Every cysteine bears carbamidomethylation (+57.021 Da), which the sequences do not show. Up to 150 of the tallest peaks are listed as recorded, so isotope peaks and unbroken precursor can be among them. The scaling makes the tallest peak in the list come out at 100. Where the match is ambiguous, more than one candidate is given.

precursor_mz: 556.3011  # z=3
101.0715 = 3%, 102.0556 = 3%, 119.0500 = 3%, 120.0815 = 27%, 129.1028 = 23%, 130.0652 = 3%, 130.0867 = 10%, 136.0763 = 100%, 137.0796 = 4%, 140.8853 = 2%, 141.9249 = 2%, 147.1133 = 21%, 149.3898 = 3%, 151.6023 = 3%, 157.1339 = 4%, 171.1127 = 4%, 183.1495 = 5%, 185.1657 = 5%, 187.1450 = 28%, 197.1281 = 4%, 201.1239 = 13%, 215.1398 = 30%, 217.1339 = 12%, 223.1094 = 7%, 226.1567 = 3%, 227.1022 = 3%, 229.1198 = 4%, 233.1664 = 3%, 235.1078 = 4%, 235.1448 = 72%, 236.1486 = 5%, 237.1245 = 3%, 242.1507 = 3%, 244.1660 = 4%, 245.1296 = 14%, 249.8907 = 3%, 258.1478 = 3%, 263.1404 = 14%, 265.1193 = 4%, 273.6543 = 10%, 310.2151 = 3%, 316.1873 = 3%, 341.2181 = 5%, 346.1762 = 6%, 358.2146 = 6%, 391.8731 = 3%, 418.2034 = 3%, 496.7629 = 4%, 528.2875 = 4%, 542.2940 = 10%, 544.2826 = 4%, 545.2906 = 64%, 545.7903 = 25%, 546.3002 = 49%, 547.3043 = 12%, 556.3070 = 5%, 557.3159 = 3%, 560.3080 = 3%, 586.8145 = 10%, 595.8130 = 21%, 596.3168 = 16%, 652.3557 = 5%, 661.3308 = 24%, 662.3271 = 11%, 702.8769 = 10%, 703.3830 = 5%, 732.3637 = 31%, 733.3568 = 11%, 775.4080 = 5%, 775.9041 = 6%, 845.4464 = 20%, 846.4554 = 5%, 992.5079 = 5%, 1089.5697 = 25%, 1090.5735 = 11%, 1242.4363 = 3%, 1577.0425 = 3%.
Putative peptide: VYTLTPFLAN(deam)NREK (confidence 90%); alternatively VYTLTPFLANN(deam)REK (confidence 5%)
The doubt is over which residue is modified.
PTMs: deamidation on N10; Bond coverage: 10 of 13; Source protein: Beta-arrestin-1 (ARRB1, P49407); Residues: 271-284
Assigned peaks (best match): 102.0556 immonium E, 120.0815 immonium F, 129.1028 y1-H2O, 130.0867 y1-NH3, 136.0763 immonium Y, 137.0796 immonium Y iso1, 147.1133 y1, 187.1450 int(TL-CO), 197.1281 int(TL-H2O), 215.1398 int(TL), 235.1448 a2, 236.1486 a2 iso1, 237.1245 int(YT-CO), 245.1296 b2-H2O, 258.1478 y2-H2O, 263.1404 b2, 265.1193 int(YT), 273.6543 y4²⁺, 316.1873 int(TLT), 346.1762 b3-H2O, 358.2146 int(PFL), 496.7629 y8²⁺, 528.2875 y4-H2O, 545.2906 y9²⁺, 545.7903 y9²⁺ iso1, 560.3080 b5-H2O, 586.8145 y10-H2O²⁺, 595.8130 y10²⁺, 596.3168 y10²⁺ iso1, 652.3557 y11²⁺, 661.3308 y5, 702.8769 y12²⁺, 703.3830 y12²⁺ iso1, 732.3637 y6, 775.4080 y13-H2O²⁺, 775.9041 y13-NH3²⁺, 845.4464 y7, 846.4554 y7 iso1, 992.5079 y8, 1089.5697 y9, 1090.5735 y9 iso1

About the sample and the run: Organism of origin: Homo sapiens. Sample conditions: method: Q Exactive, LC-MS/MS. Proteins were subjected to digestion with trypsin. Note that fragmentation was by HCD.